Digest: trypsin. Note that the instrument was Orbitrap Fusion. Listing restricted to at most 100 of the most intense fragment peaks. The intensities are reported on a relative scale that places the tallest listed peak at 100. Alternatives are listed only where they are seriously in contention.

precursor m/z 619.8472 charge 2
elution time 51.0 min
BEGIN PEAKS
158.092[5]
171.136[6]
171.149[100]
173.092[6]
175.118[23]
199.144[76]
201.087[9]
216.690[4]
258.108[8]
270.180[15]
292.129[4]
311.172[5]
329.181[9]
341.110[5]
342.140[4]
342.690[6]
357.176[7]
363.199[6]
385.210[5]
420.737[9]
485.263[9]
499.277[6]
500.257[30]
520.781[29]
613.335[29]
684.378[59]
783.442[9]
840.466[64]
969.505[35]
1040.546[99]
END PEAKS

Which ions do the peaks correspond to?
175.118 y1 +R; 363.199 y3 +TS; 500.257 y4 +H; 613.335 y5 +L; 684.378 y6 +A; 342.690 y6²⁺; 783.442 y7 +V; 840.466 y8 +G; 420.737 y8²⁺; 969.505 y9 +E; 485.263 y9²⁺; 1040.546 y10 +A; 520.781 y10²⁺; 199.144 b2 +VV; 270.180 b3 +A; 158.092 y1-NH3; 171.149 a2; 173.092 internal-AE-CO; 201.087 internal-AE; 258.108 internal-AEG; 357.176 internal-VAEG

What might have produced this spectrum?
VVAEGVALHTSR, probability 0.99

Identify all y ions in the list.
y1, y3, y4, y5, y6, y7, y8, y9 and y10.

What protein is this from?
Nicotinate-nucleotide--dimethylbenzimidazole phosphoribosyltransferase (cobT, Q5LTJ1, Ruegeria pomeroyi), residues 205 to 216.